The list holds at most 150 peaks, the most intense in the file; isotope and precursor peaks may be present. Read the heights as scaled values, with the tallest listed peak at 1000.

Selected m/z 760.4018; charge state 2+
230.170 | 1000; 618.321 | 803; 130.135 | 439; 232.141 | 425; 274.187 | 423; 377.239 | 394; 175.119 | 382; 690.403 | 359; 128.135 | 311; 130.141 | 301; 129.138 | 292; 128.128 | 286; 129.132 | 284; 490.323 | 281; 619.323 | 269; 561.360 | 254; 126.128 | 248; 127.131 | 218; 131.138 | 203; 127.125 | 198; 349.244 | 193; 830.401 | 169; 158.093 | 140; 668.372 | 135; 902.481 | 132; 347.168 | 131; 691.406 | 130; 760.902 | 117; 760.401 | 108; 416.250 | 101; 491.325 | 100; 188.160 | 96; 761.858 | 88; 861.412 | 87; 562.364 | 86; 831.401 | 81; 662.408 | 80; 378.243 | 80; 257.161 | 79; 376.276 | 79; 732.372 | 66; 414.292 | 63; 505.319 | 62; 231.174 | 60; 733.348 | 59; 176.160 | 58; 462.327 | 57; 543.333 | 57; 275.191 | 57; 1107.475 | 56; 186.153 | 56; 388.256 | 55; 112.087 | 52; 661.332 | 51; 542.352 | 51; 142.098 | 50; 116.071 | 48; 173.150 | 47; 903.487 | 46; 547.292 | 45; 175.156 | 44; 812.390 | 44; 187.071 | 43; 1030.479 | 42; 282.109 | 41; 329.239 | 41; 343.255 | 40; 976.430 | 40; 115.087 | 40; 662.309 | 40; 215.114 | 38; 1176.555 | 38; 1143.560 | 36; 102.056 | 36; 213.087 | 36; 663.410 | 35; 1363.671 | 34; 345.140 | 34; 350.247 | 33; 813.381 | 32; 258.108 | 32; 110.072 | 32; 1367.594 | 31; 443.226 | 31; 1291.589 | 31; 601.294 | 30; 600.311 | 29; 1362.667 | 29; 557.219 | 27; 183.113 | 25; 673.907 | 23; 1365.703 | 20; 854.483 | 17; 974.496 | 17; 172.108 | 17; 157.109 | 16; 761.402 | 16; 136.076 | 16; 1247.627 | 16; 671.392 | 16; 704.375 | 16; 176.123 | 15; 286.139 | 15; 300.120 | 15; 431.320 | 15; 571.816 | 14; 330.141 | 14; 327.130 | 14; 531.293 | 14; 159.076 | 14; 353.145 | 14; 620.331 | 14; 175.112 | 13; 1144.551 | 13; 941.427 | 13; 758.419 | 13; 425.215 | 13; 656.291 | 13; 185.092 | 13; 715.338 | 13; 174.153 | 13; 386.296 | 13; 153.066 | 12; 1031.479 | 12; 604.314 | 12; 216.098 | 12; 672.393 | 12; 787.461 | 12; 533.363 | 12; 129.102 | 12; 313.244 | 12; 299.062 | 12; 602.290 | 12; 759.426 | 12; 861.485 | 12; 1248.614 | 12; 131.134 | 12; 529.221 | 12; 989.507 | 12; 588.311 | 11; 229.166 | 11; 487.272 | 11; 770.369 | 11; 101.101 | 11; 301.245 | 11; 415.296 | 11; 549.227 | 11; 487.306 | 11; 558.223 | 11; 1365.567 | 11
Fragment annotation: 230.170 tag ion, 618.321 y6, 130.135 reporter, 274.187 y2, 377.239 b1, 175.119 y1, 690.403 b4, 128.135 reporter, 130.141 reporter, 129.138 reporter, 128.128 reporter, 129.132 reporter, 490.323 b2, 619.323 y6 13C, 561.360 b3, 126.128 reporter, 127.131 reporter, 131.138 reporter, 127.125 reporter, 349.244 a1, 830.401 y8, 158.093 y1-NH3, 902.481 b6, 691.406 b4 13C, 760.902 precursor(2+) 13C, 760.401 precursor(2+), 491.325 b2 13C, 562.364 b3 13C, 831.401 y8 13C, 662.408 a4, 378.243 b1 13C, 257.161 y2-NH3, 231.174 tag ion 13C, 733.348 y7, 462.327 a2, 275.191 y2 13C, 112.087 immonium R-NH3, 903.487 b6 13C, 812.390 y8-H2O, 187.071 internal GE, 1030.479 y10, 282.109 internal PDS-H2O, 1143.560 y11, 102.056 immonium E, 213.087 internal PD, 663.410 a4 13C, 345.140 internal SAGE, 350.247 a1 13C, 813.381 y8-NH3, 258.108 internal AGE, 443.226 y4-NH3, 601.294 y6-NH3, 600.311 y6-H2O, 557.219 internal PDSAGE, 157.109 y1-H2O, 761.402 precursor(2+) 13C2, 176.123 y1 13C, 286.139 internal GEV, 300.120 internal PDS, 531.293 y5, 159.076 internal SA, 620.331 y6 13C2, 941.427 y9-H2O, 185.092 internal PD-CO, 715.338 y7-H2O, 1031.479 y10 13C, 216.098 internal SAG, 787.461 b5, 533.363 a3, 131.134 reporter, 989.507 b7, 558.223 internal PDSAGE 13C
Peptide: (+229.16)-FLAEPDSAGEVR
Est. probability: 99%
Mass error: +0.6 ppm | Share of listed intensity explained: 76% | Backbone bonds with an ion: 9 of 11 | Measured neutral mass: 1518.789 Da | Residues the ladder does not order: A8-E10

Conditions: Species: Mus musculus. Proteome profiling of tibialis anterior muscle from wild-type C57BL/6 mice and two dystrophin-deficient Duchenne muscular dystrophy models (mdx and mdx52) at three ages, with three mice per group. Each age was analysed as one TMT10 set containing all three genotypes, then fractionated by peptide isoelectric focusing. Recorded for this sample: strain: C57BL/6 background; material: tibialis anterior muscle; health: mixed: healthy and Duchenne muscular dystrophy models; time: 80 weeks of age; multiplexed genotypes: wild type, mdx, mdx52 (3 mice each); fraction: IEF fraction 15. The protease here was trypsin. The mass spectrometer used was Q Exactive, with HCD as the fragmentation method.